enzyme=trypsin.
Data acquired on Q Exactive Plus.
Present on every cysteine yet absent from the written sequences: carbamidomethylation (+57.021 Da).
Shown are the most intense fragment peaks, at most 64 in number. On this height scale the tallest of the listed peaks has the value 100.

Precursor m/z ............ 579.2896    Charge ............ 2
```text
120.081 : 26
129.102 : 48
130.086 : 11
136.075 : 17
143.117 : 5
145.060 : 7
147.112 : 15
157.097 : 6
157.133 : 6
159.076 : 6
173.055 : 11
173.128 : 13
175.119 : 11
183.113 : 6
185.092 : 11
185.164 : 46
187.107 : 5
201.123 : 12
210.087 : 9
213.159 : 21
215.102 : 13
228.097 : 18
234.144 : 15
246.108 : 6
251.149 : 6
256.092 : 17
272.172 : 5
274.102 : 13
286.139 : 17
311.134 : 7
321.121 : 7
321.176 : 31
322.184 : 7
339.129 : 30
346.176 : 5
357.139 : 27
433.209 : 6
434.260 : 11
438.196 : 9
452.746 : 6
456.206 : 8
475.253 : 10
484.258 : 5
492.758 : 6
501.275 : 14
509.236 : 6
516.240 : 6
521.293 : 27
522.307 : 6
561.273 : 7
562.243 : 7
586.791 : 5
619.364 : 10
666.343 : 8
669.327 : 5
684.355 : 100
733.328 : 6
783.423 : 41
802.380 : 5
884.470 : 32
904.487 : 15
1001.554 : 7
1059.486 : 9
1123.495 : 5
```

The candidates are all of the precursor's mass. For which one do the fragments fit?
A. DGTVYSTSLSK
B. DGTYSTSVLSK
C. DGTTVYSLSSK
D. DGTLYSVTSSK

The answer is C. Matching b and y ions: 6 for A, 5 for B, 10 for C and 7 for D.

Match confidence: 0.99
Fragment annotation: 129.102 (y1-H2O), 130.086 (y1-NH3), 136.075 (immonium Y), 145.060 (a2), 147.112 (y1), 159.076 (internal-GT), 173.055 (b2), 173.128 (internal-TV-CO), 183.113 (internal-TV-H2O), 201.123 (internal-TV), 234.144 (y2), 246.108 (a3), 256.092 (b3-H2O), 274.102 (b3), 321.176 (y3), 357.139 (b4-H2O), 434.260 (y4), 456.206 (b5-H2O), 484.258 (y9-H2O^2), 521.293 (y5), 666.343 (y6-H2O), 684.355 (y6), 783.423 (y7), 884.470 (y8)